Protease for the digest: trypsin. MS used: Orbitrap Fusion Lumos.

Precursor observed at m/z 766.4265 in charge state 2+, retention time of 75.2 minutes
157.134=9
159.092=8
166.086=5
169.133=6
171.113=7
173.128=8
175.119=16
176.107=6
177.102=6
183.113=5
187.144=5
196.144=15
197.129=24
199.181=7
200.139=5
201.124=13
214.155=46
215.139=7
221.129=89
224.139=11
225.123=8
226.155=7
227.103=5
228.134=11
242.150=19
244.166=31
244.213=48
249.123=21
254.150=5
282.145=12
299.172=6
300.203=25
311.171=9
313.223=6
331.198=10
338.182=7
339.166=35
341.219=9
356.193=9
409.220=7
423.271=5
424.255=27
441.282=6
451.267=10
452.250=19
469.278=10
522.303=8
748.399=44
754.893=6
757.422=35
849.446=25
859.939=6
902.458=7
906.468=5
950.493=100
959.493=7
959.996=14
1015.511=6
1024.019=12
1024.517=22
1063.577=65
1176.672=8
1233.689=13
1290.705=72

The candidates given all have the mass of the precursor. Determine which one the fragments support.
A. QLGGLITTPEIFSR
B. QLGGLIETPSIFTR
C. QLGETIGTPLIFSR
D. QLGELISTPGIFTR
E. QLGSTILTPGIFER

A, sequence QLGGLITTPEIFSR. Series b and y, matched ions: 14 for A, 10 for B, 7 for C, 5 for D and 5 for E.

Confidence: near certain
Peak labels:
y1	175.119
y3	409.220
y4	522.303
y6	748.399
y7	849.446
y8	950.493
y9	1063.577
y10	1176.672
y11	1233.689
y12	1290.705
b2	242.150
b3	299.172
b4	356.193
b5	469.278
b2-H2O	224.139
b2-NH3	225.123
b3-NH3	282.145
b4-H2O	338.182
b4-NH3	339.166
b5-H2O	451.267
b5-NH3	452.250
a2	214.155
a5	441.282
precursor-H2O++	757.422
int(LG)	171.113
int(IT-CO)	187.144
int(IT-H2O)	197.129
int(IT)	215.139
int(PE)	227.103
int(LGG)	228.134
int(LGGL)	341.219